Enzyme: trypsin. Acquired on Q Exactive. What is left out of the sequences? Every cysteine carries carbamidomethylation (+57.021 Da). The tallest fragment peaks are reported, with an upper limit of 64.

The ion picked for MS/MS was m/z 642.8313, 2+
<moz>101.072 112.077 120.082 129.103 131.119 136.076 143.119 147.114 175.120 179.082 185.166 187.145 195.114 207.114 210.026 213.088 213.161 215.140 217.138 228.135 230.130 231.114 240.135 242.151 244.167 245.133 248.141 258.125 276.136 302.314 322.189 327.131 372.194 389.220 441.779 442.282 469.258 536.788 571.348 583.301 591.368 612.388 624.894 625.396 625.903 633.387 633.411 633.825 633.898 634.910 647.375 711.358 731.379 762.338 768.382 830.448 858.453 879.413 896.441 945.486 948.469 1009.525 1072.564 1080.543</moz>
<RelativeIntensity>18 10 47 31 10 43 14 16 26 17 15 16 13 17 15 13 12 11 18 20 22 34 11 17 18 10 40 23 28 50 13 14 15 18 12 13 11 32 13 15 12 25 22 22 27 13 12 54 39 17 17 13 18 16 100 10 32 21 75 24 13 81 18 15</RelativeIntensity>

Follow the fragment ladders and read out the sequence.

Neutral mass 1283.648 Da (precursor m/z 642.8313, 2+).

y series, C-terminal residue first, counted from water plus a proton (19.018):
y1 175.120: +156.102 = R
y2 322.189: +147.069 = F
y3 469.258: +147.069 = F
y4 583.301: +114.043 = N
y5 711.358: +128.057 = Q
y6 768.382: +57.024 = G
y7 896.441: +128.059 = Q
y8 1009.525: +113.084 = L/I
Final y -> MH+: 275.13 = maybe F + Q, or K + M(+15.99); order not shown

b series, read from the N-terminus, starting from a proton (1.007):
b2 276.136: +275.129 = maybe F + Q, or K + M(+15.99); order not shown
b3 389.220: +113.084 = L/I

From these steps alone: <275.129>LQGQNFFR. Each L may be isoleucine.

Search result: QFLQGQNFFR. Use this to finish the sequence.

275.129 Da is QF, whose residues add up to 275.127.
Total: 1283.641 Da calculated, 1283.648 Da from the precursor.

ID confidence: very high, 99%
Annotated peaks: 101.072 [a1] | 120.082 [F immonium] | 175.120 [y1] | 242.151 [int(LQ)] | 248.141 [a2] | 258.125 [b2-H2O] | 276.136 [b2] | 322.189 [y2] | 372.194 [b3-NH3] | 389.220 [b3] | 469.258 [y3] | 583.301 [y4] | 633.825 [precursor-H2O^2+] | 711.358 [y5] | 768.382 [y6] | 879.413 [y7-NH3] | 896.441 [y7] | 1009.525 [y8]